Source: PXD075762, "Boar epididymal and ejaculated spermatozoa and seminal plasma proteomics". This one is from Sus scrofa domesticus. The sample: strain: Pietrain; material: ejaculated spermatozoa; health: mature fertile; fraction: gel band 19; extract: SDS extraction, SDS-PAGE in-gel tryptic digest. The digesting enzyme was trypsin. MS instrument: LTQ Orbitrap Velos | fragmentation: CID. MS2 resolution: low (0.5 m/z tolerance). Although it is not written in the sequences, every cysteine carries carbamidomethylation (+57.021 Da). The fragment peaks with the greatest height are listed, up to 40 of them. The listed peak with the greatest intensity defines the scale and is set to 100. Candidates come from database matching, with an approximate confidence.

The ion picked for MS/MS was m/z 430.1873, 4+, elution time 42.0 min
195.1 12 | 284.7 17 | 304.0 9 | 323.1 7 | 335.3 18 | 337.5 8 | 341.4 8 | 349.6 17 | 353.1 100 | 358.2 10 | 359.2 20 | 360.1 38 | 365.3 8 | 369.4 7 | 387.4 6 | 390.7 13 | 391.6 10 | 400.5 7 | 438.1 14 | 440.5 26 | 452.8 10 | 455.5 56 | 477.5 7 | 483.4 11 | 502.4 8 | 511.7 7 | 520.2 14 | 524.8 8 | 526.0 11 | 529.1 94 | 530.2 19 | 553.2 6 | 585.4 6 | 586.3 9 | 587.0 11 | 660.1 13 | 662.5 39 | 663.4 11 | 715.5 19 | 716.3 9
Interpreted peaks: y2 (335.3), y5 (715.5), y7^2 (455.5), y8^3 (353.1), y10^2 (660.1), y10^3 (440.5), y11^3 (483.4), b3 (400.5), b5 (662.5), b8^2 (502.4), y8^2 or y4 (529.1), y9^2 or b9-H2O^2 (586.3), b5+i (663.4), y5+i (716.3)
Plausible peptides:
1. (+27.99)-NEKFDFGHWGHCR (good)
Modified residues: formylation on the N-terminus; Chemical formula: C76H100N24O21S; Share of listed intensity explained: 58%; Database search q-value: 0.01; Residues the ladder does not order: N1-E2, F4-D5, G7-H8, W9-H11, C12-R13